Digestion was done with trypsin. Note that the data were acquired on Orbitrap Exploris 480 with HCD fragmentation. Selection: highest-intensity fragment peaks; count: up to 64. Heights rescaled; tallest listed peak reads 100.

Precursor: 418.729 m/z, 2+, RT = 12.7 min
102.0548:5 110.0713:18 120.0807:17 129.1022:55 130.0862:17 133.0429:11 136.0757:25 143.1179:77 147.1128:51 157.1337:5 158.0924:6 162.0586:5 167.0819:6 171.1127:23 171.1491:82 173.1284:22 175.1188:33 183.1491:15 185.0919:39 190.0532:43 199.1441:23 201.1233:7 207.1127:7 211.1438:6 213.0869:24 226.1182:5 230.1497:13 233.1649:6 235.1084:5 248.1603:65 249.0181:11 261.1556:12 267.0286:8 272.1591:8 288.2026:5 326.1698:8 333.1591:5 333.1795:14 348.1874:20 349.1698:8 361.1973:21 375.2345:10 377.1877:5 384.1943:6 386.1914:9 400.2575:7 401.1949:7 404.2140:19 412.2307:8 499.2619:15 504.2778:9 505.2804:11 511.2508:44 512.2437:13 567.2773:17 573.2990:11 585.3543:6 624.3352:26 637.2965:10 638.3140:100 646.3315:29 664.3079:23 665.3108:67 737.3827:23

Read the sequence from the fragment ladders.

Neutral precursor mass: 835.443 Da, from m/z 418.729 at charge 2+.

From the C-terminus, the y series, with water plus one proton (19.018) as its origin:
y1 147.1128: +128.0950 = K
y? 333.1795: +186.0667 = tentatively W, or A + D, or E + G, order unknown
y? 404.2140: +71.0345 = A
y? 567.2773: +163.0633 = Y
y? 638.3140: +71.0367 = A
y? 737.3827: +99.0687 = V
Subtracting the last y ion from MH+: 99.07 = V

b series, read from the N-terminus, starting from a proton (1.007):
b2 199.1441: +198.1368 = a gap consistent with V + V
b? 504.2778: +305.1337 = an unread stretch
What remains between the final b ion and the whole peptide (MH+, less water)? 314.16 = tentatively K + W, order unknown

That gives VVAYA{186.0667}K; these steps do not settle the rest.

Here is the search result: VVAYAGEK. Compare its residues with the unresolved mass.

The gap of 186.0667 is GE, calculated 186.064.
Whole peptide: calculated 835.444 Da, measured 835.443.

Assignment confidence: confident
What each peak is: 102.05: E immonium; 129.10: y1-H2O; 130.09: y1-NH3; 136.08: Y immonium; 147.11: y1; 171.15: a2; 199.14: b2; 333.18: y3; 404.21: y4; 504.28: b5; 567.28: y5; 638.31: y6; 737.38: y7